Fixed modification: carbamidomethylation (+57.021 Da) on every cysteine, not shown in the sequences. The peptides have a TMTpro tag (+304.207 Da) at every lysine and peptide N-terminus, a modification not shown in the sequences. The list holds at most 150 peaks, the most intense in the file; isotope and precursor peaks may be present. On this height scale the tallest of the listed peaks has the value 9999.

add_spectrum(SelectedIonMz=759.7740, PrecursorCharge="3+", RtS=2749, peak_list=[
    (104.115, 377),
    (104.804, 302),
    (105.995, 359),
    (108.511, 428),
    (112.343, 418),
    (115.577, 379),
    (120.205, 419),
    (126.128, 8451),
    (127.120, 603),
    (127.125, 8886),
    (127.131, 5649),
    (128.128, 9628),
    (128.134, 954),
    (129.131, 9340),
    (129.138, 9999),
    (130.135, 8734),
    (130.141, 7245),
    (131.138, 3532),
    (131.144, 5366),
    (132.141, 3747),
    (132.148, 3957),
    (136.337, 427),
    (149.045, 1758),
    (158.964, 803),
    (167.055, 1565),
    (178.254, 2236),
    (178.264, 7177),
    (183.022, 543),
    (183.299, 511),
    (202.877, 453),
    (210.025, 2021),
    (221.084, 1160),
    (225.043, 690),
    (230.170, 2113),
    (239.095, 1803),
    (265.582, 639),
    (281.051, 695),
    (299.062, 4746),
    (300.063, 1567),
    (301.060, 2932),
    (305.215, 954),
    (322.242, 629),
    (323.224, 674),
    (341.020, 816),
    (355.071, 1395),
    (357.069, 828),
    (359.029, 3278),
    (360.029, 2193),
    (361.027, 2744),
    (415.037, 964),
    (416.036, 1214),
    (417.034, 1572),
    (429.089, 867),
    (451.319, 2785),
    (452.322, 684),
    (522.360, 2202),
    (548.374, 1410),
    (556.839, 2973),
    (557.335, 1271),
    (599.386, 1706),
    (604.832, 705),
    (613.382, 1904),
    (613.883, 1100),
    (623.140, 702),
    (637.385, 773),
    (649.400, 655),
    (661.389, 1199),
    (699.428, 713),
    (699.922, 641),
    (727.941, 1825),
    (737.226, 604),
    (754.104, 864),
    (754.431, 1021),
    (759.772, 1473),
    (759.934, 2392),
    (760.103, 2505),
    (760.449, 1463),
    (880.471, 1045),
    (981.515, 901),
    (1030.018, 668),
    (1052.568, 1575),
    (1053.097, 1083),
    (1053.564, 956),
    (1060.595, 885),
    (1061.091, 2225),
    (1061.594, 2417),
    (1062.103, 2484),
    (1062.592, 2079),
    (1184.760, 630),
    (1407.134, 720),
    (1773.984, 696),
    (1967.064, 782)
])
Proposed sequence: KGFGNIATNEDAK
Reliability: 99%
Modifications: only the fixed ones | Formula: C82[13C]21H168N20[15N]6O30 | Calculated monoisotopic mass: 2276.2946 Da | Matched intensity: 58% | Bond coverage: 7 of 12 | Protein match: Fibrinogen beta chain (Fgb, Q8K0E8) | Organism: Mus musculus | Measured neutral mass: 2276.300 Da
Fragment ions:
126.128  reporter
127.120  reporter
127.125  reporter
127.131  reporter
128.128  reporter
128.134  reporter
129.131  reporter
129.138  reporter
130.135  reporter
130.141  reporter
131.138  reporter
131.144  reporter
132.141  reporter
132.148  reporter
305.215  intact tag
451.319  y1
452.322  y1 isotope
522.360  y2
556.839  b5 2+
557.335  b5 2+ isotope
613.382  b6 2+
613.883  b6 2+ isotope
637.385  y3
699.428  b8 2+
754.104  precursor-NH3 3+
754.431  precursor-NH3 3+ isotope
759.772  precursor 3+
760.103  precursor 3+ isotope
880.471  y5
981.515  y6
1052.568  y7
1053.564  y7 isotope

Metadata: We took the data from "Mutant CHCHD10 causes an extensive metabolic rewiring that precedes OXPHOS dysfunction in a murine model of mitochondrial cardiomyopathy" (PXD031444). Source organism: Mus musculus. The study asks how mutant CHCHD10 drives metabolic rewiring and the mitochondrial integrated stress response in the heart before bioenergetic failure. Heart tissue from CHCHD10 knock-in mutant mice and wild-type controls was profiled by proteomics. Sample conditions: material: heart. The enzyme used for digestion was trypsin. The mass spectrometer used was Orbitrap Fusion Lumos, with HCD as the fragmentation method.